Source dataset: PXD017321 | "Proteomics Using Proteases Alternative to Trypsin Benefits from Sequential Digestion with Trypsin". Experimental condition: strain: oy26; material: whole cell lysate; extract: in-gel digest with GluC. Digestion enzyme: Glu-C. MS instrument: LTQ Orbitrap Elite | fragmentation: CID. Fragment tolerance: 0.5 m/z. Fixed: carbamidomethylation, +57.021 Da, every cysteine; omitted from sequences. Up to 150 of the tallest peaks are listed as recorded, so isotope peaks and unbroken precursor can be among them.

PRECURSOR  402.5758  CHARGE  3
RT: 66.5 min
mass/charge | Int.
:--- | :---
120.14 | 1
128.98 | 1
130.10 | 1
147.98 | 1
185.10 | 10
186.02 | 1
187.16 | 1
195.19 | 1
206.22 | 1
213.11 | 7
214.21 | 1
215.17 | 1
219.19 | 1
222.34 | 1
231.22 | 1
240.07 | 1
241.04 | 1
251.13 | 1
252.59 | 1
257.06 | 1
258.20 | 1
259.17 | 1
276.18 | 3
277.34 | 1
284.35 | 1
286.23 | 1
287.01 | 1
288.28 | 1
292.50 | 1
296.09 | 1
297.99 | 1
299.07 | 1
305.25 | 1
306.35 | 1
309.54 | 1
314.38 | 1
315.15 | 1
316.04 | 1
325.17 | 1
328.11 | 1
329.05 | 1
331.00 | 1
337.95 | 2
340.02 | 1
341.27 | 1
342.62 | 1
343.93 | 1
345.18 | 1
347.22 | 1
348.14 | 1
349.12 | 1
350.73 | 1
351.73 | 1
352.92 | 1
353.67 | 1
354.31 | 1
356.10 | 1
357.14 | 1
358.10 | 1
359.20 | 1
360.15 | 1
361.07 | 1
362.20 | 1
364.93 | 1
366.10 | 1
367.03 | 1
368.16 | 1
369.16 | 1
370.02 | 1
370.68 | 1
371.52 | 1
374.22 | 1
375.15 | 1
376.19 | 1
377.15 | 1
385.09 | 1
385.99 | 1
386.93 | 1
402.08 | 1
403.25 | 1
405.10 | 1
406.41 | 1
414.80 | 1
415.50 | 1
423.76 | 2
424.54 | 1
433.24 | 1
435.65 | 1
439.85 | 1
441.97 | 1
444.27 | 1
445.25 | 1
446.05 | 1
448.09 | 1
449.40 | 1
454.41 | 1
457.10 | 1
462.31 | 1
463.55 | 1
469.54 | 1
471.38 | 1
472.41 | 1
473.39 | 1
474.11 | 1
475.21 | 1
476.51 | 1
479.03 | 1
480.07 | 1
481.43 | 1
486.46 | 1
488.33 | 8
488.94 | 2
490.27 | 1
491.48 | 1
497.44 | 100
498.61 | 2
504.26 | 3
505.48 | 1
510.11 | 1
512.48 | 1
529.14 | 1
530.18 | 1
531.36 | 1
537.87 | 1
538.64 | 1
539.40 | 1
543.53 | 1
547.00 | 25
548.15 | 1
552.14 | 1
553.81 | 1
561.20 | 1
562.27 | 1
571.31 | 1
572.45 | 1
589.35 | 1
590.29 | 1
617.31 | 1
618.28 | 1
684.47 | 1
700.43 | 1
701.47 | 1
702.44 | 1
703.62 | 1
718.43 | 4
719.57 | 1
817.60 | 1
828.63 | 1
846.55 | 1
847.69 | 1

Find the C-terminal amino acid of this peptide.
Glutamate, E.

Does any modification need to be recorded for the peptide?
No.

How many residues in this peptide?
10 residues.

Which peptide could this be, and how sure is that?
#1 IVFKTLVEKE (very strong, 99%)

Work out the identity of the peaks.
185.10 -> a2 | 213.11 -> b2 | 276.18 -> y2 | 488.33 -> b4 | 497.44 -> y8(2+) | 504.26 -> y4 | 547.00 -> y9(2+) | 718.43 -> y6 | 719.57 -> y6 M+1

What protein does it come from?
Uncharacterized helicase C694.02 (SPAC694.02, Q9P7T8), residues 1109 to 1118.

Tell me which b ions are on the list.
b2 and b4.